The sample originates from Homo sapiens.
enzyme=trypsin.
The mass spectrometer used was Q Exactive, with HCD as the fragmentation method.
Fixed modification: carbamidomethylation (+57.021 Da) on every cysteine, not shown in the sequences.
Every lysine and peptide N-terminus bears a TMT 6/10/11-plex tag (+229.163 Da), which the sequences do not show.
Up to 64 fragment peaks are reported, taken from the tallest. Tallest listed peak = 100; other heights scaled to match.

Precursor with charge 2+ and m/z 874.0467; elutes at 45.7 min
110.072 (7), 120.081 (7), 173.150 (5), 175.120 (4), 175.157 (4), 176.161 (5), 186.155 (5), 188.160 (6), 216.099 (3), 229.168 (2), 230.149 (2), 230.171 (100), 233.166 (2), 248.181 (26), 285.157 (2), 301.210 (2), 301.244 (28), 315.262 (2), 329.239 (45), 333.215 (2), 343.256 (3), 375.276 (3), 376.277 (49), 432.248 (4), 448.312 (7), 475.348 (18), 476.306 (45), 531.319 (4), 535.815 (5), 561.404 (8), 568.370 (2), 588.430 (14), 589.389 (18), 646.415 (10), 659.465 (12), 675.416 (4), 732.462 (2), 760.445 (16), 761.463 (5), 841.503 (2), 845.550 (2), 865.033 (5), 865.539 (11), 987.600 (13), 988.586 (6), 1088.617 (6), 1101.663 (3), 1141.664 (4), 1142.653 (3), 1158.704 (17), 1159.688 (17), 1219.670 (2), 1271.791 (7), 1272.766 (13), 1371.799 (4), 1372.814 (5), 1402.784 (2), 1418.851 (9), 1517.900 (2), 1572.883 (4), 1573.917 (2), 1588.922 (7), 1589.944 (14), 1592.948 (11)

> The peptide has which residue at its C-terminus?
K, that is, lysine.

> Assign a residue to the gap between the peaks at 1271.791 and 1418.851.
The gap amounts to 147.060; the matching residue is phenylalanine (F) at residue mass 147.068.

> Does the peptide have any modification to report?
No.

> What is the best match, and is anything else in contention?
VFIGNLNTALVK
Confidence: highly likely
Other candidates: VFIGNLNTAIVK (less likely)

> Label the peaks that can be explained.
mz,ion
120.081,imm(F)
216.099,int(NT)
230.171,cleaved tag
285.157,int(IGN)
301.244,a1
329.239,b1
376.277,y1
448.312,a2
475.348,y2
476.306,b2
561.404,a3
588.430,y3
589.389,b3
646.415,b4
659.465,y4
732.462,a5
760.445,b5
865.033,prec-H2O²⁺
865.539,prec-NH3²⁺
987.600,b7
1088.617,b8
1101.663,y8
1141.664,b9-H2O
1142.653,b9-NH3
1158.704,y9
1159.688,b9
1271.791,y10
1272.766,b10
1371.799,b11
1372.814,b11 M+1
1418.851,y11

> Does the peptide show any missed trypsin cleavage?
No, none.